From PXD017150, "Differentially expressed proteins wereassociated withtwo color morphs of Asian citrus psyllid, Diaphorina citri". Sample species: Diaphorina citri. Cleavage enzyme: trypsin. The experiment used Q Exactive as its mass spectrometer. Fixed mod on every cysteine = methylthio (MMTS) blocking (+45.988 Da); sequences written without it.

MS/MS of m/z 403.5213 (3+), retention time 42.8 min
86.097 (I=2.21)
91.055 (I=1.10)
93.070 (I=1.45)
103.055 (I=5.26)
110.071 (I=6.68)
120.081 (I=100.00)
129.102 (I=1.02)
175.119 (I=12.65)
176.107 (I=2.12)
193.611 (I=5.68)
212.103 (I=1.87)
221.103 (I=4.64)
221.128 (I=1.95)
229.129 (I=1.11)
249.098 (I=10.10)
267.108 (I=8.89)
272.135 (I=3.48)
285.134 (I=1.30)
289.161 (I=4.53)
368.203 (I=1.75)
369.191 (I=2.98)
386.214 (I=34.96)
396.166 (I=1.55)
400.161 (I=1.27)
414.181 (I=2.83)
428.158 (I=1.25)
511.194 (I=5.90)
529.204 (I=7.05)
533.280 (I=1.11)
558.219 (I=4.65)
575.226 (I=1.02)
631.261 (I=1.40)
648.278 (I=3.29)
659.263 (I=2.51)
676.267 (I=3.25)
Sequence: EHFDFFPNR (99%)
Mass error: +0.8 ppm; Intensity explained: 87%; Backbone bonds with an ion: 7 of 8; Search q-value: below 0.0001; Measured neutral mass: 1207.542 Da; Residues whose order the peaks leave open: E1-H2
Ion assignments:
mz,ion
175.119,y1
289.161,y2
386.214,y3
193.611,y3++
533.280,y4
267.108,b2
414.181,b3
529.204,b4
676.267,b5
272.135,y2-NH3
368.203,y3-H2O
369.191,y3-NH3
249.098,b2-H2O
396.166,b3-H2O
511.194,b4-H2O
648.278,a5
212.103,int PN
285.134,int HF
400.161,int HFD
110.071,H immonium
120.081,F immonium